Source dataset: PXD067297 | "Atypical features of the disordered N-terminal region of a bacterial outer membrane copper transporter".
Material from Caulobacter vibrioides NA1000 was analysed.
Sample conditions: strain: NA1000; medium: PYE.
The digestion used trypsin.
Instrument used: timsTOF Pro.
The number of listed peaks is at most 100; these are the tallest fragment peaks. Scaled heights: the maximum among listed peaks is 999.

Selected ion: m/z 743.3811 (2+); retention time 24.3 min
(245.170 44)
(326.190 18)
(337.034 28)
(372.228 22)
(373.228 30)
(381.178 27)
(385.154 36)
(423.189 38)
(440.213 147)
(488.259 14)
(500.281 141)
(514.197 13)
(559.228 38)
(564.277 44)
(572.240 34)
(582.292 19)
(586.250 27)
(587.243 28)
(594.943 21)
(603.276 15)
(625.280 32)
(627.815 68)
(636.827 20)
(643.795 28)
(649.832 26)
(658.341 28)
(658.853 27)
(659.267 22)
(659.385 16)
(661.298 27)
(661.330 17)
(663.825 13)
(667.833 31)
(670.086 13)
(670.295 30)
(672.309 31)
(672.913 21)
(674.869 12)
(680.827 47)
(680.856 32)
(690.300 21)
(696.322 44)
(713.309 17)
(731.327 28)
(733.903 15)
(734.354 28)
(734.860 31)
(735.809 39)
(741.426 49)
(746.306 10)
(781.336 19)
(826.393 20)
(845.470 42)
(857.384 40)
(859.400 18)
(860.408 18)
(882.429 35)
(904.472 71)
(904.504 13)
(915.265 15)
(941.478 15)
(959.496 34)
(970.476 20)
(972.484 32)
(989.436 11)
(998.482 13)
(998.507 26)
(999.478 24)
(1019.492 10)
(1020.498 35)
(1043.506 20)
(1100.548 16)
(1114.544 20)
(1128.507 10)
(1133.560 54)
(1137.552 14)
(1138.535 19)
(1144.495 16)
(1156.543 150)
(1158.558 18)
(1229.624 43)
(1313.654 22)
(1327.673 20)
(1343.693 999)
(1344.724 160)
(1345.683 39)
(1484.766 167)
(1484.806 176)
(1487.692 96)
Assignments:
y3+ +QPK	372.228
y4+ +Q	500.281
y7+ +GAI	741.426
y8+ +Y	904.504
y10+ +ND	1133.560
y12+ +PI	1343.693
b6+	582.292
b11+	1114.544
y11-NH3+	1229.624
b6-H2O+	564.277
int(PIND)	440.213
int(PINDY)	603.276
Best match: AAPINDYGAIQQPK
Chance of being right: 45%